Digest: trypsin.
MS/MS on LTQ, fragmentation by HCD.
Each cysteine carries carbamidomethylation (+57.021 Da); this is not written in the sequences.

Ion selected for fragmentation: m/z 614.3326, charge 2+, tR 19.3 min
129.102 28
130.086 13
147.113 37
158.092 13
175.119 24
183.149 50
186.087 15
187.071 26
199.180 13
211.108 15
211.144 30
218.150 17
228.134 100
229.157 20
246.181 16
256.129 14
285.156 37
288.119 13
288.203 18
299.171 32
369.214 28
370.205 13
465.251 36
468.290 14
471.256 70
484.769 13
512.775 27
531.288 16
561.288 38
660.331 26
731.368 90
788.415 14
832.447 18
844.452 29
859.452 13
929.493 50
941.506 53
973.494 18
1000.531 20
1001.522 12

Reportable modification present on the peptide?
No, none to report.

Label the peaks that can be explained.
[(147.11, "y(1)"), (246.18, "y(2)"), (832.45, "y(7)"), (929.49, "y(8)"), (465.25, "y(8)++"), (1000.53, "y(9)"), (228.13, "b(2)"), (299.17, "b(3)"), (129.10, "y(1)-H2O"), (130.09, "y(1)-NH3"), (229.16, "y(2)-NH3"), (211.11, "b(2)-NH3"), (256.13, "APS internal")]

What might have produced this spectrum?
#1 INAPSQEEIVK (0.99)

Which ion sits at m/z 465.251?
At m/z 465.251 the ion is y(8)++, which denotes the last 8 residues (PSQEEIVK), charge 2+.

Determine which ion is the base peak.
m/z 228.134 = b(2); the first 2 residues (IN), charge 1+.